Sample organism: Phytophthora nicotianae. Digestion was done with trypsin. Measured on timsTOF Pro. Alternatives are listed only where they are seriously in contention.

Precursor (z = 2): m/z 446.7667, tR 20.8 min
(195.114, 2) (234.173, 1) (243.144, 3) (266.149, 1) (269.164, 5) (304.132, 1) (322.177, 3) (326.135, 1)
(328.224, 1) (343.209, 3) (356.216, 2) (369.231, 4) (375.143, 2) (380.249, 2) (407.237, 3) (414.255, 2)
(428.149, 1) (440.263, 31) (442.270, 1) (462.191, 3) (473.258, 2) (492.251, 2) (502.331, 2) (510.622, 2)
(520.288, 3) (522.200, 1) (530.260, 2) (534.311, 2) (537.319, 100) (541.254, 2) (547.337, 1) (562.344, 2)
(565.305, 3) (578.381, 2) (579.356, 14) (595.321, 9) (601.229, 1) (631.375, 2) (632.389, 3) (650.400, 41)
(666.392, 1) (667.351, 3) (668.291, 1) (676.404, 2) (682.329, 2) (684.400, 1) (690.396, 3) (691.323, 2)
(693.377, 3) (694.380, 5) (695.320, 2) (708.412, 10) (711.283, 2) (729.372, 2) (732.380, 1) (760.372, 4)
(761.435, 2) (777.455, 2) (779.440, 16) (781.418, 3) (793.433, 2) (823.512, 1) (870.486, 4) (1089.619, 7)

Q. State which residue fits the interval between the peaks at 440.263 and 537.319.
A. The residue mass of proline (P) is 97.053, which matches the gap of 97.056.

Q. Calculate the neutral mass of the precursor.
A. 891.519 Da; that is (m/z − 1.00728) times 2.

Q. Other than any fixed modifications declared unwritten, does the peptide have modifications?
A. The answer is no.

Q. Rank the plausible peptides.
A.
1. LELPPAPR (99%)

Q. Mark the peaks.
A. {"343.209": "y3", "440.263": "y4", "537.319": "y5", "269.164": "y5 2+", "650.400": "y6", "779.440": "y7", "356.216": "b3", "520.288": "y5-NH3", "761.435": "y7-H2O", "328.224": "a3", "195.114": "internal PP", "266.149": "internal PPA"}

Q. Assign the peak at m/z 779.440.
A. The ion y7 gives the peak at m/z 779.440; it corresponds to the last 7 residues (ELPPAPR), charge 1+.

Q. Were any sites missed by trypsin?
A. No missed cleavages.

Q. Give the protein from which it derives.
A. Uncharacterized protein (L917_14860, W2KKA6), residues 13 to 20; the same sequence is also encoded elsewhere (other genes: 2).